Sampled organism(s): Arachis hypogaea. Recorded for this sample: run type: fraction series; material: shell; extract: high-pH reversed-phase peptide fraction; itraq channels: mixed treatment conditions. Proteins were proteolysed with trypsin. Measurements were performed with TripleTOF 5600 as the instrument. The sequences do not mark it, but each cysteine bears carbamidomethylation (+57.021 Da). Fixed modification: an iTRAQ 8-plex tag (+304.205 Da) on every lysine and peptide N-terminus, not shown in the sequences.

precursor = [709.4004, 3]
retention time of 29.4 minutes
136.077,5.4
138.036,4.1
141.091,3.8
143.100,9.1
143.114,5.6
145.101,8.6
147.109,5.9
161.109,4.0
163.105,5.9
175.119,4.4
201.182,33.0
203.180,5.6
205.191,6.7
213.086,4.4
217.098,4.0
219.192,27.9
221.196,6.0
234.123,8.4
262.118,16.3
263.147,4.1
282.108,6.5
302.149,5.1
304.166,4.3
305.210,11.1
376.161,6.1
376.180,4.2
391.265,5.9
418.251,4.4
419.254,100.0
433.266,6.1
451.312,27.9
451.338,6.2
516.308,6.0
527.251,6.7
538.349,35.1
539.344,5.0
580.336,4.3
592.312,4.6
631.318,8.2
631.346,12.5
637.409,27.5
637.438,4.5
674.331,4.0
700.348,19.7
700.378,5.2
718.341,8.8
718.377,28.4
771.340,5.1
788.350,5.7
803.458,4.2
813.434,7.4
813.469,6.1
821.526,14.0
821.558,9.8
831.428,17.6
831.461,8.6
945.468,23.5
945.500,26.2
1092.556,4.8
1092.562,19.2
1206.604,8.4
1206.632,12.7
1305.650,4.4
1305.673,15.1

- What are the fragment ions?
  b1 (419.254) | y2 (538.349) | b4 (718.377) | y1 (451.312) | y3 (637.409) | b6 (945.500) | b4-H2O (700.348) | b7 (1092.562) | internal-NF (262.118) | b9 (1305.673) | y5 (821.526) | b3 (631.346) | tag ion (305.210) | b5 (831.461) | internal-NF-CO (234.123) | b8 (1206.604) | b5-H2O (813.434) | internal-NFN (376.161) | b2 (516.308) | a1 (391.265) | internal-PD (213.086) | a5 (803.458)

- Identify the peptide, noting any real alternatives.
  NPDSINFNVIAVSK
Confidence: high, 99%